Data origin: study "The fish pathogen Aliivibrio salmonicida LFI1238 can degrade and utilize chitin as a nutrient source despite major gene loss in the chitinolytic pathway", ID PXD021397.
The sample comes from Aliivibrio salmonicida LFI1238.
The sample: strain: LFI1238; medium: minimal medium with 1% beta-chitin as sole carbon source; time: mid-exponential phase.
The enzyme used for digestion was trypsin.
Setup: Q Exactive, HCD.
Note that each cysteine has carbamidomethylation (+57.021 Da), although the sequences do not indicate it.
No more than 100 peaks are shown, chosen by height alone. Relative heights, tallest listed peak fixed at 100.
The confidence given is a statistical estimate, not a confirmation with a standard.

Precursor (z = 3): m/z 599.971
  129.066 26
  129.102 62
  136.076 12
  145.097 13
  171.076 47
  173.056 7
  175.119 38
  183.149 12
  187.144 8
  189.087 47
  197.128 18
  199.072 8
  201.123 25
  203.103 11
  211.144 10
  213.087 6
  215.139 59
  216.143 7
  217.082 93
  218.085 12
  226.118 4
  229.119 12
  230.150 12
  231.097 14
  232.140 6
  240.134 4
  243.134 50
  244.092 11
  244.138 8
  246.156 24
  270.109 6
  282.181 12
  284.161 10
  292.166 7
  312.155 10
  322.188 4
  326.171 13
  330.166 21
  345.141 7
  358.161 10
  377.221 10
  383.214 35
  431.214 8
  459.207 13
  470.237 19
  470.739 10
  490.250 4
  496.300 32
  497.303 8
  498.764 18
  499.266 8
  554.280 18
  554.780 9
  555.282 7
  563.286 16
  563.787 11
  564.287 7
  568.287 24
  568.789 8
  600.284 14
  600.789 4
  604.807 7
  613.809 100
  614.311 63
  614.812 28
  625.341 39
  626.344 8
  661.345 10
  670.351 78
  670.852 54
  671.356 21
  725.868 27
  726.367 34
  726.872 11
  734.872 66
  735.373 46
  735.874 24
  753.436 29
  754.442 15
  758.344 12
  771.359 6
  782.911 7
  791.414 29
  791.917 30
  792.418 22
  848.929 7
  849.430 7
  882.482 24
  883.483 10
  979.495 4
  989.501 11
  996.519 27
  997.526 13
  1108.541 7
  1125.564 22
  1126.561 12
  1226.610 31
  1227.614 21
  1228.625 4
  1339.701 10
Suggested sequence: TDIEITENEKELHAR
Match probability: 99%
Mods: none | Calculated monoisotopic mass: 1796.8905 Da | Intensity explained: 81% | Taxon: Aliivibrio salmonicida | Order not shown by the fragments: none
Peak annotations:
175.119	y1
187.144	int IT-CO
189.087	a2
197.128	int IT-H2O
199.072	b2-H2O
201.123	int DI-CO
203.103	int TE-CO
213.087	int TE-H2O
215.139	int IT
216.143	int IT isotope
217.082	b2
218.085	b2 isotope
229.119	int DI
231.097	int TE
243.134	int IE
244.092	int EN
244.138	int IE isotope
246.156	y2
312.155	b3-H2O
322.188	int LHA
330.166	b3
345.141	int TEN
358.161	int DIE
377.221	y6^2+
383.214	y3
431.214	a4
459.207	b4
490.250	y8-NH3^2+
496.300	y4
497.303	y4 isotope
498.764	y8^2+
499.266	y8^2+ isotope
554.280	b5-H2O
555.282	b5-H2O isotope
563.286	y9^2+
563.787	y9^2+ isotope
564.287	y9^2+ 2nd isotope
604.807	y10-H2O^2+
613.809	y10^2+
614.311	y10^2+ isotope
614.812	y10^2+ 2nd isotope
625.341	y5
626.344	y5 isotope
661.345	y11-H2O^2+
670.351	y11^2+
670.852	y11^2+ isotope
671.356	y11^2+ 2nd isotope
725.868	y12-H2O^2+
726.367	y12-H2O^2+ isotope
726.872	y12-H2O^2+ 2nd isotope
734.872	y12^2+
735.373	y12^2+ isotope
735.874	y12^2+ 2nd isotope
753.436	y6
754.442	y6 isotope
791.414	y13^2+
791.917	y13^2+ isotope
792.418	y13^2+ 2nd isotope
848.929	y14^2+
849.430	y14^2+ isotope
882.482	y7
883.483	y7 isotope
979.495	y8-NH3
996.519	y8
997.526	y8 isotope
1108.541	y9-NH3
1125.564	y9
1126.561	y9 isotope
1226.610	y10
1227.614	y10 isotope
1228.625	y10 2nd isotope
1339.701	y11